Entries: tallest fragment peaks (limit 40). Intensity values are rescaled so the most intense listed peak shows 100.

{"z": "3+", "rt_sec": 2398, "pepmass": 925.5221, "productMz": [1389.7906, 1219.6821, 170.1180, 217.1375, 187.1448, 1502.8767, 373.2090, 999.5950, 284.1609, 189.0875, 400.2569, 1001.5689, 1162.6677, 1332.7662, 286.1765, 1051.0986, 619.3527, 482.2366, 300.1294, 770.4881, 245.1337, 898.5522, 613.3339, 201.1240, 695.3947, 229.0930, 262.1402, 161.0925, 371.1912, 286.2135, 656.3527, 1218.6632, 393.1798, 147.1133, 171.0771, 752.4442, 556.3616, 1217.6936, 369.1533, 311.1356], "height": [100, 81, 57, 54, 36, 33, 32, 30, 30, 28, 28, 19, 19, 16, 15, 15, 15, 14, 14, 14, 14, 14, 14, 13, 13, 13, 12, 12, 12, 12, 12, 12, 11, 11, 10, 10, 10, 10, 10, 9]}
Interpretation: TSLSAK(+86.04)VNNASLIGLGYTQTLRPGVK (0.90)
Molecular formula: C122H208N34O39 | Precursor error: +3.8 ppm | Matched intensity: 67% | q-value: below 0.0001 | Species: Mus musculus | Measured neutral mass: 2773.544 Da
Peak annotations:
mz,ion
147.1133,y1
161.0925,a2
171.0771,b2-H2O
189.0875,b2
201.1240,SL internal
229.0930,NN internal
284.1609,b3-H2O
286.1765,y3-NH3
300.1294,NNA internal
371.1912,b4-H2O
373.2090,SAK(+86.04) internal
393.1798,YTQ internal
400.2569,y4
556.3616,y5
695.3947,y13(2+)
770.4881,y7
898.5522,y8
999.5950,y9
1001.5689,y19(2+)
1051.0986,y20(2+)
1162.6677,y10
1219.6821,y11
1332.7662,y12
1389.7906,y13
1502.8767,y14

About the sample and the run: Species: Mus musculus. The study examines how lactate accumulating during the ischemia stage of ischemic stroke affects brain injury through protein lysine lactylation. Label-free proteome and lactylproteome profiling compared mouse ischemic cortex from sham mice, mice after 6 h ischemia, and mice after 1.5 h ischemia plus 24 h reperfusion, with three replicates per group. Digestion was done with trypsin. Setup: Q Exactive Plus, HCD.